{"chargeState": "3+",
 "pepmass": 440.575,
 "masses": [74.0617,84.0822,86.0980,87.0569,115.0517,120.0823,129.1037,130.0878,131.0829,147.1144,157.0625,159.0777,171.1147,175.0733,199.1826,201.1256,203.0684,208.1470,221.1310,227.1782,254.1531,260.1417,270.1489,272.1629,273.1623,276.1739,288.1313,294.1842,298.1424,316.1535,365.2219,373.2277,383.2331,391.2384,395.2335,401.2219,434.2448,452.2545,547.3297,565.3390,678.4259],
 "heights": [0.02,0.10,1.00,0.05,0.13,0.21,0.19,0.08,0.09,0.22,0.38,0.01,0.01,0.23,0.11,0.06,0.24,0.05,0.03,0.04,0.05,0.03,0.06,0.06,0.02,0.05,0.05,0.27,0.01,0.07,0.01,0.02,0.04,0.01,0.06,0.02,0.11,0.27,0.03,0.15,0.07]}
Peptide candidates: {"[Acetyl]-NIFNTGQKIN[Deamidated]K": "75%", "[Acetyl]-NIFNTGQ[Deamidated]KINK": "15%", "[Acetyl]-NIFN[Deamidated]TGQKINK": "5%"}
Neutral mass: 1318.703 Da
Interpreted peaks under the best match: imm. L/I at 86.0980; b1 at 157.0625; y8^2+ at 452.2545; y1 at 147.1144; imm. F at 120.0823; y1-H2O at 129.1037; imm. K-NH3 at 84.0822; internal-TG-CO at 131.0829; y1-NH3 at 130.0878; b2 at 270.1489; y7^2+ at 395.2335; imm. N at 87.0569; y1^2+ at 74.0617; internal-TG at 159.0777

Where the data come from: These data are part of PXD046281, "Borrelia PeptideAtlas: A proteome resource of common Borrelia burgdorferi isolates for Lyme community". organism=Borreliella burgdorferi. Conditions of this sample: strain: B31; time: stationary phase; method: Q Exactive.